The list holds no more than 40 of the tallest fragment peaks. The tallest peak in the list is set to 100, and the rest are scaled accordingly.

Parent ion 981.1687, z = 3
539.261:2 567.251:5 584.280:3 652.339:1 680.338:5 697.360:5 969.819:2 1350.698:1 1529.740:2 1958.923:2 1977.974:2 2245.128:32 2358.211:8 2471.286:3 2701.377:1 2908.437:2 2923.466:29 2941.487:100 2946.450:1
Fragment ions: 1529.740 [y13]; 1977.974 [y17]; 2245.128 [y20 +PGI]; 2358.211 [y21 +I]; 2471.286 [y22 +L]; 584.280 [b5]; 697.360 [b6 +I]; 567.251 [b5-NH3]; 680.338 [b6-NH3]; 2941.487 [prec]
Proposed sequence: QNNNLIPGIATLYPHKYDIDANNQSK - 60%; alternatively another sequence or form - 40%
Measured neutral mass: 2940.484 Da

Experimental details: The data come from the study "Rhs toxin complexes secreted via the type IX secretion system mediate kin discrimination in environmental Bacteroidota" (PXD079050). Species: Chryseobacterium nematophagum. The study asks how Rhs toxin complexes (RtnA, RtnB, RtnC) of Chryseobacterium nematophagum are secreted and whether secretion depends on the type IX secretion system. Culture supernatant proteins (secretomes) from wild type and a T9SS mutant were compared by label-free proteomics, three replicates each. Sample details: material: culture supernatant (secreted proteins); genotype: wild type; time: overnight culture; extract: TCA precipitation. Proteins were digested with trypsin. The peptides were measured on timsTOF HT.